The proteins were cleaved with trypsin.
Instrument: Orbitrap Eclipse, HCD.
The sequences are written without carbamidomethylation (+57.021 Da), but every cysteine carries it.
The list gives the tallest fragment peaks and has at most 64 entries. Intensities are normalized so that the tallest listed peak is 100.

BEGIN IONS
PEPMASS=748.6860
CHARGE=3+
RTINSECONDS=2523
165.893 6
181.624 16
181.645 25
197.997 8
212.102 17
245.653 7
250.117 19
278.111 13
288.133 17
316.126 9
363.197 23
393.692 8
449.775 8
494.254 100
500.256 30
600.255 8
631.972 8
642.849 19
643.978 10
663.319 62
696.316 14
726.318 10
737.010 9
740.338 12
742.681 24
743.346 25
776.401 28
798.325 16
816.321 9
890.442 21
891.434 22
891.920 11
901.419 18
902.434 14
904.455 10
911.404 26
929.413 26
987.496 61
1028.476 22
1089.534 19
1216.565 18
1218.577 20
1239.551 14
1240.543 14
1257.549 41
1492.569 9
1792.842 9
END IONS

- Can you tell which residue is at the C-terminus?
  Arginine (R)

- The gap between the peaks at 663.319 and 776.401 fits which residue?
  Delta = 113.082; match: leucine or isoleucine (L/I) (residue mass 113.084).

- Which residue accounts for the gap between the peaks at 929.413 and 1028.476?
  A gap of 99.063 fits valine (V), residue mass 99.068.

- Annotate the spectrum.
  y(3) +TSR	363.197
y(4) +H	500.256
y(5) +Y	663.319
y(6) +I	776.401
y(7) +N	890.442
y(8) +P	987.496
y(8)(2+)	494.254
y(10) +ND	1216.565
y(15)(2+)	891.434
b(2) +EW	316.126
b(4) +FH	600.255
b(6) +DT	816.321
b(7) +L	929.413
b(8) +V	1028.476
b(10) +ND	1257.549
b(6)-H2O	798.325
b(7)-H2O	911.404
b(10)-H2O	1239.551
b(12)-NH3(2+)	726.318
a(2)	288.133
a(7)	901.419
precursor-H2O(3+)	742.681
internal PN	212.102

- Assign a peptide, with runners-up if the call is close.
  EWFHDTLVNDPNIYHTSR
ID confidence: 0.99

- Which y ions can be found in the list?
  y3, y4, y5, y6, y7, y8, y10 and y15.

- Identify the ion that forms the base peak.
  The identity of the m/z 494.254 peak is y(8)(2+): the last 8 residues (PNIYHTSR), charge 2+.